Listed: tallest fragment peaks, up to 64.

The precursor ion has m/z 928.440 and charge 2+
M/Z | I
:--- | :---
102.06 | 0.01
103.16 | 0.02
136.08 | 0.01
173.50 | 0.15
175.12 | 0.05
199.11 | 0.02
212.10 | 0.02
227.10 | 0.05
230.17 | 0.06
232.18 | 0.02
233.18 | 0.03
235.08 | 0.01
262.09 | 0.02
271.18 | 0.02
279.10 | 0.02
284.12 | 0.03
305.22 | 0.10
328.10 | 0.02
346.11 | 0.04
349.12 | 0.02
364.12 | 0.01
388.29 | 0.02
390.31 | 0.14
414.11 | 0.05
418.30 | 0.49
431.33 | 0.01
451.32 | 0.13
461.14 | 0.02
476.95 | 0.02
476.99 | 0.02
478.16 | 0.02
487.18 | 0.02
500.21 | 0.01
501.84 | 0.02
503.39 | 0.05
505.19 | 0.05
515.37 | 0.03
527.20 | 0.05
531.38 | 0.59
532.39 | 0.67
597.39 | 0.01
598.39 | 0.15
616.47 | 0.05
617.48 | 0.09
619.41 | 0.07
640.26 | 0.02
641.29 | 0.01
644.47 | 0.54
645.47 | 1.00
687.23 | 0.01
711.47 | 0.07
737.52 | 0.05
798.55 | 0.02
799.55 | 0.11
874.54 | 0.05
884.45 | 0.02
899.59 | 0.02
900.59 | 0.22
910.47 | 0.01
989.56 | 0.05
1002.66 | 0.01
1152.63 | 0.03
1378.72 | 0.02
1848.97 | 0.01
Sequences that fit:
1. (ac)-SSM(ox)NPEYDYLFK(tmtpro)	90%
PTMs: acetylation on the N-terminus, oxidation on M3 and a TMTpro tag on K12
Theoretical neutral mass: 1854.8671 Da
Cleavages seen: 8 of 11
Protein match: Ras-related protein Rab-1A (Rab1a, P62821)
Precursor neutral mass: 1854.865 Da
Annotation: 102.06 a1, 136.08 Imm-Y, 305.22 cleaved tag, 346.11 b3-18, 364.12 b3, 451.32 y1, 461.14 b4-17, 478.16 b4, 598.39 y2, 687.23 b6-17, 711.47 y3, 874.54 y4, 989.56 y5, 1152.63 y6, 1378.72 y8

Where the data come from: Derived from Mus musculus. The study tests whether the microbial metabolite imidazole propionate (ImP) drives atherosclerosis through the imidazoline-1 receptor in myeloid cells. Mouse bone marrow-derived macrophages and embryonic fibroblasts were treated in vitro with or without ImP (10 µM), with or without the receptor antagonist AGN192403, for 3 h, then analysed by proteomics and phosphoproteomics. The sample was digested using trypsin. Mass spectrometer Orbitrap Fusion, fragmentation HCD.